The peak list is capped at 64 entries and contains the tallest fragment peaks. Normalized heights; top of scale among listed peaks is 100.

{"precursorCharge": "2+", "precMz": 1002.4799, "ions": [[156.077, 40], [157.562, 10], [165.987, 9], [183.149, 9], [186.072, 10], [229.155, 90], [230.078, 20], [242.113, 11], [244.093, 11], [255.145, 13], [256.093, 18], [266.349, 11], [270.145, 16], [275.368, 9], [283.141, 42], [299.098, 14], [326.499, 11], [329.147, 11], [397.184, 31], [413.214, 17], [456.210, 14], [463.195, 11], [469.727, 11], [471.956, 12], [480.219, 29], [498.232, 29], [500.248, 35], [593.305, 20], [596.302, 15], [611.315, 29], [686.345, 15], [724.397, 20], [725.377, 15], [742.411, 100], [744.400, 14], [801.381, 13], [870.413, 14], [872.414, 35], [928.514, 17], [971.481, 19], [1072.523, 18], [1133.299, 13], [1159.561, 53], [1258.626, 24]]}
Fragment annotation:
mz,ion
1159.561,y12
156.077,y1
872.414,y9
500.248,y5
1258.626,y13
971.481,y10
1072.523,y11
413.214,y4
686.345,y7
801.381,y8
255.145,y2
329.147,b3
Sequences that fit:
* VNDSATSAVSTVADSVSSAVH 0.99
Modified residues: none | Monoisotopic mass: 2002.9443 Da | Precursor mass error: +0.5 ppm | Explained intensity: 30% | Bond coverage: 12 of 20 | From protein: Plant Late Embryo Abundant (LEA) related (lea-1, H2FLL1) | Residues: 1213-1233 | Precursor neutral mass: 2002.945 Da | Peptide ends: one end was not made by the enzyme | Stretches of unproven order: V1-D3, S4-A8, S15-V16, S18-A19

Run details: Organism: Caenorhabditis elegans. The sample: strain: syp-4::ha(ie29); gfp::cosa-1(meIs8); genotype: HA-tagged SYP-4, GFP-tagged COSA-1; material: meiotic nuclei from germline; time: young adult (48 hours after L1); medium: peptone-enriched nematode growth medium with E. coli OP50; treatment: bait: anti-HA antibody (SYP-4::HA); extract: anti-HA immunoprecipitation, in-gel digestion. Cleaved with chymotrypsin.